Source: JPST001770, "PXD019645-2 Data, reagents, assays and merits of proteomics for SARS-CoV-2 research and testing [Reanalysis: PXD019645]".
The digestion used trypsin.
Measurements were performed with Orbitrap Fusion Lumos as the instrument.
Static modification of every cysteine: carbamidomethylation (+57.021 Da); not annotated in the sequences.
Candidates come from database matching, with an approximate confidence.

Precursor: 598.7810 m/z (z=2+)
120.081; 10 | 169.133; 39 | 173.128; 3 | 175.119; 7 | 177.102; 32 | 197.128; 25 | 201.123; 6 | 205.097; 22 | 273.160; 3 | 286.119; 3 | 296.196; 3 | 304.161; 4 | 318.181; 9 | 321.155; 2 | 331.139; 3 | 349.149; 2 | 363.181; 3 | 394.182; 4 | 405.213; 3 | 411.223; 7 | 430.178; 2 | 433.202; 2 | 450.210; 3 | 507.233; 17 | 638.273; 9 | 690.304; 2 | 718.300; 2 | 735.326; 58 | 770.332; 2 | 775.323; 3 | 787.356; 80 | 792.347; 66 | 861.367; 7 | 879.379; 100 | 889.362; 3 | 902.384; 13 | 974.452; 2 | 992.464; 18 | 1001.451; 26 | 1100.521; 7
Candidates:
  GFLSGPMGSGMR (99%)
Modified residues: none
Formula: C50H81N15O15S2
Monoisotopic mass: 1195.5478 Da
Bond coverage: 9 of 11
Neutral mass: 1195.547 Da
Order taken from the database: G1-F2, G10-M11
Fragment annotation: 175.119 y_1; 363.181 y_3; 450.210 y_4; 507.233 y_5; 638.273 y_6; 735.326 y_7; 792.347 y_8; 879.379 y_9; 992.464 y_10; 205.097 b_2; 318.181 b_3; 405.213 b_4; 718.300 y_7-17; 775.323 y_8-17; 861.367 y_9-18; 974.452 y_10-18; 177.102 a_2; 173.128 int. LS-28; 201.123 int. LS; 430.178 int. PMGSG; 120.081 imm(F)